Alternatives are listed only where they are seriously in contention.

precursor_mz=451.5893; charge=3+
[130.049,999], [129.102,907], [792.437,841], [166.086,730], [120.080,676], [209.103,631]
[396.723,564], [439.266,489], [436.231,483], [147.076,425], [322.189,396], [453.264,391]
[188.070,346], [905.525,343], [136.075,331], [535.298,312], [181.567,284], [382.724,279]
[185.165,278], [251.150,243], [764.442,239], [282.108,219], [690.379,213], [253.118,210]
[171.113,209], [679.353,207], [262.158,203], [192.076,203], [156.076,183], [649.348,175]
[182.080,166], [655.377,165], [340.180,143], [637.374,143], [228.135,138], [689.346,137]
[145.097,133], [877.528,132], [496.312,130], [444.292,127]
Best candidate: LGNEKIHLISTQ [good]
Modified residues: none | Elemental formula: C59H101N17O19 | Mass error: +0.1 ppm | Intensity explained: 33% | Backbone bonds with an ion: 5 of 11 | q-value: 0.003 | Source protein: Fibrinogen gamma chain (FGG, P02679) | Residues whose order the peaks leave open: L1-G2, N3-I6, I9-T11
Fragment matches:
130.049 → y1-NH3
792.437 → b7
396.723 → b7^2
147.076 → y1
453.264 → b8^2
905.525 → b8
764.442 → a7
171.113 → b2
655.377 → b6
637.374 → b6-H2O
877.528 → a8

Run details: The analysed material came from Homo sapiens. Protein cleavage by chymotrypsin. Run on Orbitrap Eclipse, fragmented with HCD.